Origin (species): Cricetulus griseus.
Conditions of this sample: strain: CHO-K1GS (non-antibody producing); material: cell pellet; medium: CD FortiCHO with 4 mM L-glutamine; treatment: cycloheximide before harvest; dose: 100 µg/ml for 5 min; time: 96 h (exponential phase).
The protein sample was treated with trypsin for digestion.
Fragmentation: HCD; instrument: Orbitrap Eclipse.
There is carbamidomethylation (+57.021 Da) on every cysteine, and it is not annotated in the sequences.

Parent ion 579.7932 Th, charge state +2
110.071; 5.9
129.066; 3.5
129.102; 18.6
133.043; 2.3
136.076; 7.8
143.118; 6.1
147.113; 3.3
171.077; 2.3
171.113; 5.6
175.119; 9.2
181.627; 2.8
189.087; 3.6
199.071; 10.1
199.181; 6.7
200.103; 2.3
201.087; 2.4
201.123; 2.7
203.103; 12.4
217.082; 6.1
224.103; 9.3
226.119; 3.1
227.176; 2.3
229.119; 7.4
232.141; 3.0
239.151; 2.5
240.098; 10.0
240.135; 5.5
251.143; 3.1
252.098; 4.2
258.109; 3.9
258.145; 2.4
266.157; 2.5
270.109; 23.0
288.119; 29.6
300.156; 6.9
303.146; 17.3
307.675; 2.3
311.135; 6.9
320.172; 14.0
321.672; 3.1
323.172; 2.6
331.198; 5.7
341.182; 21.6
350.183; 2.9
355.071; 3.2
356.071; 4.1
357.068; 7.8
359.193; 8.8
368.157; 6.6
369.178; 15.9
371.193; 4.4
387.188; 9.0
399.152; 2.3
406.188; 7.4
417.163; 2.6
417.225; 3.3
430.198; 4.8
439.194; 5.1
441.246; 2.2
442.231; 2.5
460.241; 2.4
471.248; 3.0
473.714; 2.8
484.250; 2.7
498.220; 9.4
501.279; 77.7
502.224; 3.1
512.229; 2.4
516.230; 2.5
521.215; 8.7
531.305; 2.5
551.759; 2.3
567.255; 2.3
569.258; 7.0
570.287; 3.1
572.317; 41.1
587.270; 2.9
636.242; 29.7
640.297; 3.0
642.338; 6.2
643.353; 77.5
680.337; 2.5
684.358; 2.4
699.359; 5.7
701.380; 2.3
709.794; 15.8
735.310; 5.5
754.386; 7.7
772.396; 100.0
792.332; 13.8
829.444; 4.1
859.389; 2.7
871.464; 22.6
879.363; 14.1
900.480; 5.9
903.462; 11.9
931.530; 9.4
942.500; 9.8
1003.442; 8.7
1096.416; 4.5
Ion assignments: 175.119 [y1], 232.141 [y2], 501.279 [y5], 572.317 [y6], 643.353 [y7], 772.396 [y8], 871.464 [y9], 942.500 [y10], 217.082 [b2], 288.119 [b3], 387.188 [b4], 516.230 [b5], 587.270 [b6], 484.250 [y5-NH3], 754.386 [y8-H2O], 199.071 [b2-H2O], 270.109 [b3-H2O], 369.178 [b4-H2O], 498.220 [b5-H2O], 569.258 [b6-H2O], 640.297 [b7-H2O], 189.087 [a2], 359.193 [a4], 143.118 [int AV-CO], 171.113 [int AV], 201.087 [int EA], 201.123 [int VE-CO], 229.119 [int VE], 240.135 [int AAP], 258.145 [int SAV], 300.156 [int AVE], 341.182 [int APAT], 371.193 [int AVEA]
Top hit: ESAVEAAPATGR, probability 0.99
PTMs: none; Chemical formula: C47H79N15O19; Monoisotopic mass: 1157.5677 Da; Matched intensity: 58%; Bonds covered: 8 of 11; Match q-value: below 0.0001; Residues whose order the peaks leave open: E1-S2, P8-T10
Another precursor seems to contribute: YRPPQGCSGVDDCAR/3 at m/z 579.92, with 320.172 [b2], 406.188 [y3], 417.225 [b3], 521.215 [y4], 636.242 [y5], 642.338 [b5], 699.359 [b6], 735.310 [y6], 792.332 [y7], 859.389 [b7], 879.363 [y8], 1003.442 [b9], 1096.416 [y10]